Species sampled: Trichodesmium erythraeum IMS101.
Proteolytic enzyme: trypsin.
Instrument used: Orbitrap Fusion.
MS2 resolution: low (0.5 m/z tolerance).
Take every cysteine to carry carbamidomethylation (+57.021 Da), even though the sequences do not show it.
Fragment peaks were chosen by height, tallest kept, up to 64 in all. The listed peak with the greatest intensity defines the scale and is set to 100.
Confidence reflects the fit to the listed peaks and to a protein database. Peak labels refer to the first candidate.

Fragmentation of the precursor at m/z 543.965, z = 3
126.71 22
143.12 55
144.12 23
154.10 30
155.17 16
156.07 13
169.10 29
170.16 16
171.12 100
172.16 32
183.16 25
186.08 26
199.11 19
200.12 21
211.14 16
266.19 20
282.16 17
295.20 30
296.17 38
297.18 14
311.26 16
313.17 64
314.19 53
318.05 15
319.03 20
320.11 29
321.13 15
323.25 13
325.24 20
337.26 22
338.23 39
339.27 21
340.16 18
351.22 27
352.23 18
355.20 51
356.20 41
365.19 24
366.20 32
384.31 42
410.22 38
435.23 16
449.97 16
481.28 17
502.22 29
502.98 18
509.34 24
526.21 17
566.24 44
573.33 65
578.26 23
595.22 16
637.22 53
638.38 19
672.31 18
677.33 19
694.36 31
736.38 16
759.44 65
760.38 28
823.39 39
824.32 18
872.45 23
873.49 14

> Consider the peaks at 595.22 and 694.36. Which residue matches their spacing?
The observed gap, 99.14, agrees with the residue mass of valine (V), 99.07.

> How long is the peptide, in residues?
Residue count: 15.

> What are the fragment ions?
y3+ (435.23); y4+ (566.24); y5+ (637.22); y6+ (736.38); y7+ (823.39); b2+ (186.08); b6+ (595.22); b7+ (694.36); b2-NH3+ (169.10); b6-NH3+ (578.26); y5+ 13C (638.38); y7+ 13C (824.32)

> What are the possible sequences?
ANPLAQVLSVAMM(+15.99)LR (fairly confident); ANPLAQVLSVAM(+15.99)MLR (doubtful)
The site of the modification is ambiguous.

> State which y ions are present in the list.
y3, y4, y5, y6 and y7.

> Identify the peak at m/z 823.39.
At m/z 823.39: y7+, corresponding to the last 7 residues (SVAMMLR), charge 1+.

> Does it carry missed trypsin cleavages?
Zero missed sites.